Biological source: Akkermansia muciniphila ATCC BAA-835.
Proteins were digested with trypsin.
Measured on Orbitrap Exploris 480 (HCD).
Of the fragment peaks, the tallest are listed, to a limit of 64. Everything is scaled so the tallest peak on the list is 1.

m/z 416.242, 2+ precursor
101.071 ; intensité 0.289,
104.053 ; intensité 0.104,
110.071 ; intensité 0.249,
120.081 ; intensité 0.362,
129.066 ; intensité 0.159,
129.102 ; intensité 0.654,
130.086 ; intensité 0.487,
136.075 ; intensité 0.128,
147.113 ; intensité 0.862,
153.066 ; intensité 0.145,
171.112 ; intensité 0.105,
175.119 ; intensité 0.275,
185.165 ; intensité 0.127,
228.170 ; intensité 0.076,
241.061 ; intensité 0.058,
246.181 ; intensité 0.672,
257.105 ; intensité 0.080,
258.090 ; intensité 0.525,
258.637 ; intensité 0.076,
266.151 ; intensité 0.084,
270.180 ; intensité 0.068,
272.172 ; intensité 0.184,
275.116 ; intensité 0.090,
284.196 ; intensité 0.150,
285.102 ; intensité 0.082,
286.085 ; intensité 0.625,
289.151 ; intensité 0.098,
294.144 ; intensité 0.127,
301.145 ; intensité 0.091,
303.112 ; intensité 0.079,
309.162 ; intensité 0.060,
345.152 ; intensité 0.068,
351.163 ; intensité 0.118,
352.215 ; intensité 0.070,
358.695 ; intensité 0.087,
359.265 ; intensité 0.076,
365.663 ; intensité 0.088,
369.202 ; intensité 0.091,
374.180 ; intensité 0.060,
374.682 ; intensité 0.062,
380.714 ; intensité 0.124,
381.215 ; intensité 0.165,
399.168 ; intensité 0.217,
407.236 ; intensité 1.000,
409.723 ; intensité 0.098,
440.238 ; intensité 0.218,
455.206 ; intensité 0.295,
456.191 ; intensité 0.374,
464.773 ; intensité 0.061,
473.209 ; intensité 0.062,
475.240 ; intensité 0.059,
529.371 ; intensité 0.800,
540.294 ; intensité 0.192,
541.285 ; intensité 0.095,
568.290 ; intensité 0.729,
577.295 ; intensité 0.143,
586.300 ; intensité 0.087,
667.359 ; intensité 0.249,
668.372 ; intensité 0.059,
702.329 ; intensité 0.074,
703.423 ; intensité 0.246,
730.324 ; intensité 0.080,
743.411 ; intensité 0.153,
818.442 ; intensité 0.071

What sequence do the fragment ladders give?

For the precursor at m/z 416.242 in charge state 2+, the neutral mass is 830.469 Da.

y ladder as read from the C-terminus, with water plus a proton (19.018) as the base:
y1 147.113: +128.095 = K
y2 246.181: +99.068 = V
y3 359.265: +113.084 = L/I
y5 529.371: +170.106 = a mass that would fit A + V, or G + L/I
y 703.423: +174.052 = a mass that would fit A + C, or S + S
Step from the final y ion to the whole peptide (MH+): 128.05 = Q

From a start of one proton (1.007), the b ions read from the N-terminal end:
b 303.112: +302.105 = unidentified residues
b 586.300: +283.188 = unidentified residues
Interval from the last b ion to the full peptide (MH+ less H2O): 227.17 = a mass that would fit K + V

From these steps alone: Q(174.052 Da)(170.106 Da)LVK. Read L as L or I.

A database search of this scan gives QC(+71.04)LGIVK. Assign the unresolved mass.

- C(+71.04): calculated 174.046, observed 174.052
- LG: calculated 170.106, observed 170.106
The whole peptide comes to 830.468 Da, against 830.469 measured.

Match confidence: 0.90
Peak identities: 101.071: a1 | 129.102: y1-H2O | 130.086: y1-NH3 | 147.113: y1 | 171.112: int. LG | 228.170: y2-H2O | 246.181: y2 | 270.180: int. GIV | 275.116: a2 | 284.196: int. LGI | 285.102: b2-H2O | 286.085: b2-NH3 | 303.112: b2 | 352.215: y6^2 | 359.265: y3 | 399.168: b3-NH3 | 407.236: p-H2O^2 | 455.206: b4-H2O | 456.191: b4-NH3 | 529.371: y5 | 568.290: b5-H2O | 586.300: b5 | 667.359: b6-H2O | 703.423: y6